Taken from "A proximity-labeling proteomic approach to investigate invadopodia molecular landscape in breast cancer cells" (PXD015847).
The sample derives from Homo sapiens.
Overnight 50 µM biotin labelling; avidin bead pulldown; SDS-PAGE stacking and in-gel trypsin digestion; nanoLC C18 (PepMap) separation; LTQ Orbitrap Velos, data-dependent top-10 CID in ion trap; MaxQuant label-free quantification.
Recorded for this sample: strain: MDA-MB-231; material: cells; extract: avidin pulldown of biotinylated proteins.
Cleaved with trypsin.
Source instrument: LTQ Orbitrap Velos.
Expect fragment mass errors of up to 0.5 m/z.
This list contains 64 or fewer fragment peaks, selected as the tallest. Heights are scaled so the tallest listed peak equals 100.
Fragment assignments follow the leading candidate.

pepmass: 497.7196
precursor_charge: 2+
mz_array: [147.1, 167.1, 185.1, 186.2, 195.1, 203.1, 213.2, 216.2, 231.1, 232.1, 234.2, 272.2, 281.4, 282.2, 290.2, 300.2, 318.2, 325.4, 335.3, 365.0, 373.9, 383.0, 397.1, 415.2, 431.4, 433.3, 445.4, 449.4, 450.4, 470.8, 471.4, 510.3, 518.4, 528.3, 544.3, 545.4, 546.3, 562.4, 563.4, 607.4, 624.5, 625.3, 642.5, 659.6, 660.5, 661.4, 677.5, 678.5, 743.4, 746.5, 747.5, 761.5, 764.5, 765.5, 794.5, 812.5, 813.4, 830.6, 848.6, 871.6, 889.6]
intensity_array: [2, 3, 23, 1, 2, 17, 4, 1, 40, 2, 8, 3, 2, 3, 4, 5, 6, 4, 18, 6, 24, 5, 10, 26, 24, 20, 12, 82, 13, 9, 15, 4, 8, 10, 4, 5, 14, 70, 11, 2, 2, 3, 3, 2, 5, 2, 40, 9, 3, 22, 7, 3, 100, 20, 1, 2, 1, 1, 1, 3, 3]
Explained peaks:
mz,ion
203.1,a2
213.2,b2-H2O
231.1,b2
234.2,y2
290.2,a3
300.2,b3-H2O
335.3,y3
373.9,y7-H2O 2+
383.0,y7 2+
415.2,b4-H2O
431.4,y4-H2O or y8-H2O 2+
433.3,b4
449.4,y4
450.4,y4 M+1
528.3,b5-H2O
544.3,y5-H2O
545.4,y5-NH3
546.3,b5
562.4,y5
563.4,y5 M+1
642.5,b6-H2O
677.5,y6
678.5,y6 M+1
743.4,b7-H2O
746.5,y7-H2O
761.5,b7
764.5,y7
765.5,y7 M+1
ID: DDSDINTSK 99%
Molecular formula: C38H63N11O20
Mass error: -0.4 ppm
Cleavages seen: 6 of 8
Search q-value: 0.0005
Protein's organism: Homo sapiens
Measured neutral mass: 993.425 Da
Order taken from the database: S8-K9